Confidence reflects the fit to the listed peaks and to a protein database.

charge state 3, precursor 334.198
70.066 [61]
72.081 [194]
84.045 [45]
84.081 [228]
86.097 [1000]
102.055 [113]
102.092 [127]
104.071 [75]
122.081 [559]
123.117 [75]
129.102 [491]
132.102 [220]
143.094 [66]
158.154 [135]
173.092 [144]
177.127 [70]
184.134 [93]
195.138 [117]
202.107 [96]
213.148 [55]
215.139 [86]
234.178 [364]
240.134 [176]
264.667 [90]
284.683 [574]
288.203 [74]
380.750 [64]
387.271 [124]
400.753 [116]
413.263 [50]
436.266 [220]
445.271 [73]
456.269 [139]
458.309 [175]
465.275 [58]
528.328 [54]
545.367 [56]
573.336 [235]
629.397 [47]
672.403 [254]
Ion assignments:
| m/z | ion |
|---|---|
| 132.10 | y_1 |
| 288.20 | y_2 |
| 387.27 | y_3 |
| 458.31 | y_4 |
| 573.34 | y_5 |
| 672.40 | y_6 |
| 400.75 | y_7++ |
| 465.28 | y_8++ |
| 456.27 | y_8-H2O++ |
| 173.09 | a_2 |
| 72.08 | V immonium |
| 84.05 | E-H2O immonium |
| 84.08 | K-NH3 immonium |
| 86.10 | L/I immonium |
| 102.06 | E immonium |
ID: AEKVDAVRI 99%
Modified residues: none
Elemental formula: C43H77N13O14
Theoretical neutral mass: 999.5713 Da
Backbone bonds with an ion: 8 of 8
Order not fixed by the main ion series: none

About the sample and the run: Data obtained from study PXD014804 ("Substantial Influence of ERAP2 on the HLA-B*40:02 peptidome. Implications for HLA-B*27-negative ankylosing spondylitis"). Sample source (organism): Homo sapiens. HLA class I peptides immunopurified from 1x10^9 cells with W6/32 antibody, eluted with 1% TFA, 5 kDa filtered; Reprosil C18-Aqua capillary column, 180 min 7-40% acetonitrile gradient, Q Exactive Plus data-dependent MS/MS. The sample: strain: HMy2.C1R transfected with HLA-B*40:02; material: B lymphoblastoid cells; extract: HLA class I-bound peptides (W6/32 immunoaffinity, acid elution). Undigested sample; no protease applied. Fragmentation = HCD.